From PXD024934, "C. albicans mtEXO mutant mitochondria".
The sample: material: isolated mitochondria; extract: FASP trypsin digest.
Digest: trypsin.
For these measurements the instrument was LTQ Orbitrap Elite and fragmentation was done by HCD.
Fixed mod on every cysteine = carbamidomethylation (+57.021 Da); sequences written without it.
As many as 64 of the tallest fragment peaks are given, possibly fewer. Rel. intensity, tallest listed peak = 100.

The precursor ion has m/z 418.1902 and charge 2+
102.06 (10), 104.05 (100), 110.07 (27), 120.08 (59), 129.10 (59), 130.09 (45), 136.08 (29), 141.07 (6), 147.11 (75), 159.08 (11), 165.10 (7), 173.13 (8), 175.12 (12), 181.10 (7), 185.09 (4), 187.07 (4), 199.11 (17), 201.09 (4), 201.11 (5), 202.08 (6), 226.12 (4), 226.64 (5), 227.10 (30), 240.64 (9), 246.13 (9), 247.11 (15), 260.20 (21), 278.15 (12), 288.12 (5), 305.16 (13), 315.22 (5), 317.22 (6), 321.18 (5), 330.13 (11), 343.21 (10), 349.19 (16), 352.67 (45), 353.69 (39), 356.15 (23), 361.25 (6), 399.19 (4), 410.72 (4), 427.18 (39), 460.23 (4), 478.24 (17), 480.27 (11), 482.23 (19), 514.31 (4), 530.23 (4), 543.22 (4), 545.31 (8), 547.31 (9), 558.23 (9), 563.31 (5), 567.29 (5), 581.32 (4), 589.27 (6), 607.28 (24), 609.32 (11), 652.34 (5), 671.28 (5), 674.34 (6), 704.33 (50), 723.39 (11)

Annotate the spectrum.
147.11 (y1 +K) | 278.15 (y2 +M) | 349.19 (y3 +A) | 478.24 (y4 +E) | 607.28 (y5 +E) | 704.33 (y6 +P) | 352.67 (y6 2+) | 558.23 (b5) | 129.10 (y1-H2O) | 130.09 (y1-NH3) | 460.23 (y4-H2O) | 589.27 (y5-H2O) | 201.11 (a2) | 530.23 (a5) | 330.13 (internal EEA) | 356.15 (internal PEE) | 427.18 (internal PEEA) | 102.06 (immonium E) | 104.05 (immonium M)

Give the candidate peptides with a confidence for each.
MPEEAMK
Probability: 0.99